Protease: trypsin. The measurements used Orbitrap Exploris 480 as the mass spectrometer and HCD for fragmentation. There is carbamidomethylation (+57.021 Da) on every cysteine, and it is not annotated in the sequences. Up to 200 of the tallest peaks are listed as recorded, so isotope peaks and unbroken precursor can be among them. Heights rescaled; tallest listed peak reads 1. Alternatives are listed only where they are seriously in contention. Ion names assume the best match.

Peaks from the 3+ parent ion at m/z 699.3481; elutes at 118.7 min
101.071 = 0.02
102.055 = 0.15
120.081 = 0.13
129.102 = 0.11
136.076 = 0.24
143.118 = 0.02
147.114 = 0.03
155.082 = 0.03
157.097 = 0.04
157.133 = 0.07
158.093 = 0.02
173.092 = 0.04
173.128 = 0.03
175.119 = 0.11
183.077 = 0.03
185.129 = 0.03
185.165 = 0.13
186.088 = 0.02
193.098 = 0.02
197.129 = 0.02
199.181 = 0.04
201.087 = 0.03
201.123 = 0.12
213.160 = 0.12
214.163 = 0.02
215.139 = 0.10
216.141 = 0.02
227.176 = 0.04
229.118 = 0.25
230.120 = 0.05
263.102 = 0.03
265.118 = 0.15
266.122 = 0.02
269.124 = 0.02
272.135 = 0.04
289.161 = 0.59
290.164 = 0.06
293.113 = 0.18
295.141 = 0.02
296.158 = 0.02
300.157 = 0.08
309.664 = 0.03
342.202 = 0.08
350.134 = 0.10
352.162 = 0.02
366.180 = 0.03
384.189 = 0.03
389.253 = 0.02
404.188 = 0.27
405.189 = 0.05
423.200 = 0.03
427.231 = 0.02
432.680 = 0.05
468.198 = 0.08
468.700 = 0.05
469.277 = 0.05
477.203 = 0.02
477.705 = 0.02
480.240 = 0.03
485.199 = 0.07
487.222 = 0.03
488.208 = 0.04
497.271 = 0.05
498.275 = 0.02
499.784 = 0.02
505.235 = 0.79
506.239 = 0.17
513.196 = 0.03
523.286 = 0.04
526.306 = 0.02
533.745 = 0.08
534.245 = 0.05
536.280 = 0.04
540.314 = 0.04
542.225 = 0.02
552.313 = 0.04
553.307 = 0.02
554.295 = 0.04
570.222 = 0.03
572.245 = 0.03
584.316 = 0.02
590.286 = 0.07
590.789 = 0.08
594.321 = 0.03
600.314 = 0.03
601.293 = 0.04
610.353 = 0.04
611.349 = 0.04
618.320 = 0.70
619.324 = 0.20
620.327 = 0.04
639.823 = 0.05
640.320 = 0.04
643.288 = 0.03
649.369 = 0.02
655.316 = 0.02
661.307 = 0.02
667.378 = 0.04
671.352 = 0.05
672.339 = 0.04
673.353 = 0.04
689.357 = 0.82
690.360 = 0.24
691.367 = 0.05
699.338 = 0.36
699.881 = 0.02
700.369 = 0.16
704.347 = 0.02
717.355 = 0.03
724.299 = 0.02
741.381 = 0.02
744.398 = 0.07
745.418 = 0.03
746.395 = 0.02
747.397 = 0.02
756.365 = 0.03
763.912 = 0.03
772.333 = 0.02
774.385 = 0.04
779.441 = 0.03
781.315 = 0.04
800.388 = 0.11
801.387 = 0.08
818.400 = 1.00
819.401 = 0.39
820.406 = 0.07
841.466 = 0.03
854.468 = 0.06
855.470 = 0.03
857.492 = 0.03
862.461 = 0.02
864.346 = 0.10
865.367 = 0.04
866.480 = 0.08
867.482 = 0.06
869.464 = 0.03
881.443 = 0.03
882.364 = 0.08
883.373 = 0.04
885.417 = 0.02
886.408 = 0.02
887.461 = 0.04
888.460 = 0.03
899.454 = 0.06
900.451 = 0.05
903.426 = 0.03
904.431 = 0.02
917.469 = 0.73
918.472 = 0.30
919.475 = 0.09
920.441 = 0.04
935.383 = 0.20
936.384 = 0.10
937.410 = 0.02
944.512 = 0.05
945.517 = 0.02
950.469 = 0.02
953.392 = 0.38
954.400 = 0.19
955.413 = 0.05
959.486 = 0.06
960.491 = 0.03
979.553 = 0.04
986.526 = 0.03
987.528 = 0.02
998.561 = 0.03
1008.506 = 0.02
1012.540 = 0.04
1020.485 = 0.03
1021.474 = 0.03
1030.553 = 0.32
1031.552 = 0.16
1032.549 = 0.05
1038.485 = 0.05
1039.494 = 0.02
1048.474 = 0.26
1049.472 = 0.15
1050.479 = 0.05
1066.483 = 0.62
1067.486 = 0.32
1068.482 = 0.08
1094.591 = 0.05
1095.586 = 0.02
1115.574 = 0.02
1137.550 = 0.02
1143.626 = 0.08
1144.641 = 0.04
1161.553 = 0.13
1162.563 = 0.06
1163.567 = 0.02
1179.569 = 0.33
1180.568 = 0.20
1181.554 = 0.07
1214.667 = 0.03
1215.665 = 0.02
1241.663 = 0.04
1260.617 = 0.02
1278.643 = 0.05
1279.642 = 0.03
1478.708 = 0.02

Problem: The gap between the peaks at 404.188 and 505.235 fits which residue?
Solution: Taking the difference yields 101.047, in agreement with threonine (T), residue mass 101.048.

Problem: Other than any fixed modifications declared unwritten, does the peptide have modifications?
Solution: No modification to report.

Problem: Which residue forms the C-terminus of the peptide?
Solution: R (arginine).

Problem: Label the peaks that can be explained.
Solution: y7 = 818.40, y6 = 689.36, y4 = 505.24, y8 = 917.47, y5 = 618.32, b11 = 1066.48, y2 = 289.16, y7 iso1 = 819.40, b10 = 953.39, b12 = 1179.57, b11 iso1 = 1067.49, y9 = 1030.55, y8 iso1 = 918.47, y3 = 404.19, b11-H2O = 1048.47, internal-VE = 229.12, imm(Y) = 136.08, y6 iso1 = 690.36, b10-H2O = 935.38, y5 iso1 = 619.32, b12 iso1 = 1180.57, b10 iso1 = 954.40, b2 = 293.11, y4 iso1 = 506.24, y9 iso1 = 1031.55, imm(E) = 102.06, b11-H2O iso1 = 1049.47, a2 = 265.12, internal-IV-CO = 185.17, b12-H2O = 1161.55, internal-IV = 213.16, internal-VE-CO = 201.12, y7-H2O = 800.39, y1 = 175.12, b3 = 350.13, b10-H2O iso1 = 936.38, b9-H2O = 864.35, internal-LT = 215.14, y8 iso2 = 919.48, internal-VEA = 300.16, y10 = 1143.63, b11 iso2 = 1068.48, internal-IVE = 342.20, y7-H2O iso1 = 801.39, b9 = 882.36, y7 iso2 = 820.41, internal-AI-CO = 157.13, a4 = 485.20, b12-H2O iso1 = 1162.56, y2 iso1 = 290.16, y8-H2O = 899.45, y3 iso1 = 405.19, y6-H2O = 671.35, y6 iso2 = 691.37, y9 iso2 = 1032.55, a11 = 1038.49, internal-VE iso1 = 230.12, internal-PGGTAI = 497.27, b11-H2O iso2 = 1050.48, y8-H2O iso1 = 900.45, b13 = 1278.64, y9-H2O = 1012.54, y5 iso2 = 620.33, y2-NH3 = 272.14, b8 = 781.32, b9 iso1 = 883.37, internal-II-CO = 199.18, internal-TA = 173.09, y4-NH3 = 488.21, y5-NH3 = 601.29, internal-II = 227.18, internal-PGGTA = 384.19, internal-EA = 201.09, internal-AI = 185.13, y5-H2O = 600.31, b13 iso1 = 1279.64, b5 = 570.22, y4-H2O = 487.22, b4 = 513.20, internal-EA-H2O = 183.08, internal-GP = 155.08, y11 = 1214.67, y5²⁺ = 309.66, y15²⁺ = 763.91, internal-GPGG = 269.12, b12-H2O iso2 = 1163.57, y11 iso1 = 1215.67, a5 = 542.23, internal-LT-H2O = 197.13, a11 iso1 = 1039.49, a2 iso1 = 266.12, internal-PGGTAI iso1 = 498.28, internal-LT iso1 = 216.14, b15 = 1478.71, y1-NH3 = 158.09, b13-H2O = 1260.62, internal-IV iso1 = 214.16, b7 = 724.30

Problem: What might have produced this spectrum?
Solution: YEGYGPGGTAIIVEALTDNR
Estimated confidence: very high

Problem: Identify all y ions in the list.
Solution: y1, y2, y3, y4, y5, y6, y7, y8, y9, y10, y11 and y15.

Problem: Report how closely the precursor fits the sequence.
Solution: The calculated m/z equals 699.3480; accordingly, the error equals +0.1 ppm.